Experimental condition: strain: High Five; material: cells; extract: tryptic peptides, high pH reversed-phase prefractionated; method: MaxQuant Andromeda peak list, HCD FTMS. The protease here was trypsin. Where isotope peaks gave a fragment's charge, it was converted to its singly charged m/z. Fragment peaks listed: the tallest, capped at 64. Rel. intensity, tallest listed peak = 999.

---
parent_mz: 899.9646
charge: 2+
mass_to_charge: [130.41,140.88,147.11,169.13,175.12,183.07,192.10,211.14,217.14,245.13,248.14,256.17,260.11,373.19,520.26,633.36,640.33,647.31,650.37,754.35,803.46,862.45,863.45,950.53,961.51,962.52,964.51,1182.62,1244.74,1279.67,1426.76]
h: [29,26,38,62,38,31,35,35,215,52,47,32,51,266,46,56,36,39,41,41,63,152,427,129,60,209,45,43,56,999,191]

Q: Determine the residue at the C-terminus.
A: Lysine (K)

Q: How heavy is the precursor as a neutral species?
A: It comes to 1797.915 Da, via (m/z − 1.00728) × 2.

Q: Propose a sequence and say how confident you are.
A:
1) LMQFPTMFGLSNTAIK [secure]

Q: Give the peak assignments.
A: {"y1": 147.11, "y6": 633.36, "y8": 803.46, "y9": 950.53, "y11": 1182.62, "y12": 1279.67, "y12(2+)": 640.33, "y13": 1426.76, "b2": 245.13, "b3": 373.19, "b4": 520.26, "a2": 217.14, "internal MQ": 260.11}

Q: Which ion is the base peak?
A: mz=1279.67; ion=y12; description=the last 12 residues (PTMFGLSNTAIK), charge 1+

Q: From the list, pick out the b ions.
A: b2, b3 and b4.

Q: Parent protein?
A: LOW QUALITY PROTEIN: protein ELYS (LOC118272375, A0A9R0F7Q0, Spodoptera frugiperda), residues 823 to 838 (shared; other genes: 2).

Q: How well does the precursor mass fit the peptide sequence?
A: That is an error of -0.6 ppm, since the calculated m/z is 899.9652.